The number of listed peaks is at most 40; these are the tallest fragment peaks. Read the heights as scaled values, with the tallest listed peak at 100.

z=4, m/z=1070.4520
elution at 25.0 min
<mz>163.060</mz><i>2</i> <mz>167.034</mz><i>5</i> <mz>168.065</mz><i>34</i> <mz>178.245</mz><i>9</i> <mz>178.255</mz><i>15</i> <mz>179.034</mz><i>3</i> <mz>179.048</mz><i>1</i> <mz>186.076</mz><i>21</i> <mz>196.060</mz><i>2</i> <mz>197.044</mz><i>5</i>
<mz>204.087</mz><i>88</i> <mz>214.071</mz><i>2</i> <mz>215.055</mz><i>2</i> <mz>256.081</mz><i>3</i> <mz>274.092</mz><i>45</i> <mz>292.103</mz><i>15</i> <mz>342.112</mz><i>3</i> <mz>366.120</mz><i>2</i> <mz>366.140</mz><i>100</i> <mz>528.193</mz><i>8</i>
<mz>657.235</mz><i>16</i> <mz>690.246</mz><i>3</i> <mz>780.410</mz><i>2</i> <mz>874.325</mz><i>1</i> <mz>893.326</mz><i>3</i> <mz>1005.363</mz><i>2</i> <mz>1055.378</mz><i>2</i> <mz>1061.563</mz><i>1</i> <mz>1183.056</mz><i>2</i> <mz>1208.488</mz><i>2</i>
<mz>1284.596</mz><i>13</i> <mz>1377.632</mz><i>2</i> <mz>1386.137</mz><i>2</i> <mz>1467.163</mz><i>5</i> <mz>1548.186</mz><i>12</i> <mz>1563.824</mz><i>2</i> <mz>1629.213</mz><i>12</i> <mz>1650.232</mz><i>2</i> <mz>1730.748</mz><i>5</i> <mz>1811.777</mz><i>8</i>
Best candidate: no peptide assigned
Neutral mass: 4277.779 Da

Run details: Source species: Homo sapiens. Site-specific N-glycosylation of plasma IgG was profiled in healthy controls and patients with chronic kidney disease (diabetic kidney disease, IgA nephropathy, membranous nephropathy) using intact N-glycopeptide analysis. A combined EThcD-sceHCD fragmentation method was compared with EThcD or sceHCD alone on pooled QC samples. Recorded for this sample: material: blood plasma IgG; clinical group: healthy control. Proteolysis was carried out with trypsin. The peptide ions were fragmented by HCD; the mass spectrometer was Orbitrap Fusion Lumos.